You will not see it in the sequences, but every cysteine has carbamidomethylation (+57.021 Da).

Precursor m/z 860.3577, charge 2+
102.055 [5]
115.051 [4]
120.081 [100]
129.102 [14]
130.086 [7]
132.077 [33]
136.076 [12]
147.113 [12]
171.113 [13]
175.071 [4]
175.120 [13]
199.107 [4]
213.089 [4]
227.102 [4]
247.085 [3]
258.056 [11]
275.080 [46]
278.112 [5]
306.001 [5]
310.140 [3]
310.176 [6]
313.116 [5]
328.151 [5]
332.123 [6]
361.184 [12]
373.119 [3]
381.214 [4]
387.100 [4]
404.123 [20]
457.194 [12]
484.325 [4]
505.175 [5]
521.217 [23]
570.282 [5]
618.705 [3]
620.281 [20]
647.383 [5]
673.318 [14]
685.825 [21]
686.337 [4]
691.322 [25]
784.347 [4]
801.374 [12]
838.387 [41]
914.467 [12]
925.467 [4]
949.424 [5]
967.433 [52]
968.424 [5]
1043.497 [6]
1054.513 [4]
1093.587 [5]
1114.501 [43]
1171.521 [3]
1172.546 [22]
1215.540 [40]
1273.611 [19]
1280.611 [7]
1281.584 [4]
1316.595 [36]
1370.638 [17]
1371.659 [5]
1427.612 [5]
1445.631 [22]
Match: NCETTFEFAVCGER (confidence 99%)
Modified residues: only the fixed ones
Chemical formula: C71H106N20O26S2
Calculated mass: 1718.7029 Da
Mass error: -1.2 ppm
Matched intensity: 63%
Backbone bonds with an ion: 11 of 13
Taxon: Clostridioides difficile
Stretches of unproven order: N1-C2, G12-E13
Explained peaks: Imm-E = 102.055, Imm-F = 120.081, internal AV = 171.113, y1 = 175.120, a2 = 247.085, b2-17 = 258.056, b2 = 275.080, y3 = 361.184, b3-17 = 387.100, b3 = 404.123, b4 = 505.175, y4 = 521.217, y5 = 620.281, y6-18 = 673.318, y6 = 691.322, y7 = 838.387, y8-18 = 949.424, y8 = 967.433, y9 = 1114.501, y10 = 1215.540, y11 = 1316.595, y12-18 = 1427.612, y12 = 1445.631
Further peaks fit a co-eluting peptide: DSFPTEEIQYEAYK (2+, m/z 860.39): y1 = 147.113, y2 = 310.176, y3 = 381.214, y6 = 801.374, y7 = 914.467, y9 = 1172.546

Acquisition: Material from Clostridioides difficile 630 was analysed. Sample details: strain: 630; material: spores; extract: total spore proteins, urea 8 M. The protease used was trypsin. Instrument used: Q Exactive HF. Fragmentation used: HCD.